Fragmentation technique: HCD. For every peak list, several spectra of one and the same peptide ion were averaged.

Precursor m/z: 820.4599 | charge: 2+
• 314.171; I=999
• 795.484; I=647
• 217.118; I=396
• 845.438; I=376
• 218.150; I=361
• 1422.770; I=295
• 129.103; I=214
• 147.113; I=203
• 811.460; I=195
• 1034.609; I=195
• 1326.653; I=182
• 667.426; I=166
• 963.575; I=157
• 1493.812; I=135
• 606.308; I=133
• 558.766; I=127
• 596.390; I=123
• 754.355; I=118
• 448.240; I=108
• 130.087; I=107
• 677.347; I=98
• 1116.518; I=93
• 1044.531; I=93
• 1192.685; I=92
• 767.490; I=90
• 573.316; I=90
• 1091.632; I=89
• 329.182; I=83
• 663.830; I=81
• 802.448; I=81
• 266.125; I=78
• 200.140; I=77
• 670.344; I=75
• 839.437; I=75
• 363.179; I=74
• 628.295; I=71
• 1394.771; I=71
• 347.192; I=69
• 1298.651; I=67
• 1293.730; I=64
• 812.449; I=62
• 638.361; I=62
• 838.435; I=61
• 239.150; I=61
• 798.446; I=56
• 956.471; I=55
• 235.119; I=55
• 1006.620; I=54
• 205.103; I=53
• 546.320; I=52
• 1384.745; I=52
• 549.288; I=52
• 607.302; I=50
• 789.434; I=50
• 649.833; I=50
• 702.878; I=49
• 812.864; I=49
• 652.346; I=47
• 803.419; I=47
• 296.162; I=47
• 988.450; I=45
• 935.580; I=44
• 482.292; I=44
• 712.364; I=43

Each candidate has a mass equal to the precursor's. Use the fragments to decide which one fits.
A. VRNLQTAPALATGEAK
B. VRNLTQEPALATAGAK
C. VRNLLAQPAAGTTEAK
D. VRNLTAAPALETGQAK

The answer is C.

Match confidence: 99%
Peak assignments:
y1-H2O: 129.103
y1-NH3: 130.087
y1: 147.113
y2-H2O: 200.140
y2: 218.150
b2-NH3: 239.150
y3-H2O: 329.182
y3: 347.192
y4: 448.240
b9++: 482.292
b11++: 546.320
y5: 549.288
b5: 596.390
y6: 606.308
y6 13C: 607.302
b13-H2O++: 638.361
b6: 667.426
y7: 677.347
b14-H2O++: 702.878
a7: 767.490
b7: 795.484
parent-H2O++: 811.460
y9: 845.438
a9: 935.580
y10-NH3: 956.471
b9: 963.575
a10: 1006.620
b10: 1034.609
y11: 1044.531
b11: 1091.632
b12: 1192.685
b13: 1293.730
y14: 1384.745
a14: 1394.771
b14: 1422.770
b15: 1493.812